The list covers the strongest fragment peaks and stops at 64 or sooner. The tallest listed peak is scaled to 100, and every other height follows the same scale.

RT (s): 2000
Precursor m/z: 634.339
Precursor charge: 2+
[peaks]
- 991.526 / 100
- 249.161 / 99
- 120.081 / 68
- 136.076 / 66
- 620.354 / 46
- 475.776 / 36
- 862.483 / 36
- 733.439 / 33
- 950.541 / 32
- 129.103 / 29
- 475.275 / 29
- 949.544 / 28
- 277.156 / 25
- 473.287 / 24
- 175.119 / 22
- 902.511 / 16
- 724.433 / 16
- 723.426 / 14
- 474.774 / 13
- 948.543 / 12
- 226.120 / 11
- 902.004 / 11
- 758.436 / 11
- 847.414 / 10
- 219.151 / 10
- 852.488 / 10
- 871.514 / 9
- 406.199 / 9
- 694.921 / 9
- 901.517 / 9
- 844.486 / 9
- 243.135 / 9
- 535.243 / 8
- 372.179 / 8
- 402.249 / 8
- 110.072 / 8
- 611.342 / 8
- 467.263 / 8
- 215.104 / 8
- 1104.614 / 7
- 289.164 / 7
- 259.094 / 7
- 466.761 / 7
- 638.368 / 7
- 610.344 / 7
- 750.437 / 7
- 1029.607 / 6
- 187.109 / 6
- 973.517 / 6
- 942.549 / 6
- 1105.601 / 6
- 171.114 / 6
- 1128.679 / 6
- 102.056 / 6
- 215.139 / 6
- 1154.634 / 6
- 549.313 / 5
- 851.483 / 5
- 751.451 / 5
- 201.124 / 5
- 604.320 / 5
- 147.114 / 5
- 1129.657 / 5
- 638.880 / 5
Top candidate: YIEELFALNR (very high)
Calculated monoisotopic mass: 1266.6608 Da | Bond coverage: 9 of 9 | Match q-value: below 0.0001 | Taxon: Acididesulfobacillus acetoxydans | Residues the ladder does not order: none
Fragment matches: 102.056 imm(E) | 120.081 imm(F) | 136.076 imm(Y) | 175.119 y1 | 215.139 internal IE-CO | 243.135 internal IE | 249.161 a2 | 259.094 internal EE | 277.156 b2 | 289.164 y2 | 372.179 internal IEE | 402.249 y3 | 406.199 b3 | 473.287 y4 | 535.243 b4 | 620.354 y5 | 733.439 y6 | 862.483 y7 | 973.517 y8-H2O | 991.526 y8 | 1104.614 y9

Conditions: Species sampled: Acididesulfobacillus acetoxydans. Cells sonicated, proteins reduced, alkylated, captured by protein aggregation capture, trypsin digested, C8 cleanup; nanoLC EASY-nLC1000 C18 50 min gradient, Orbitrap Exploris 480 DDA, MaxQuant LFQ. Experimental condition: strain: DSM 29876; material: cells; medium: anoxic basal medium with glycerol and yeast extract; time: mid-exponential phase; treatment: nitrate as electron acceptor (20 mM nitrate). Proteins were digested with trypsin. Setup: Orbitrap Exploris 480, HCD.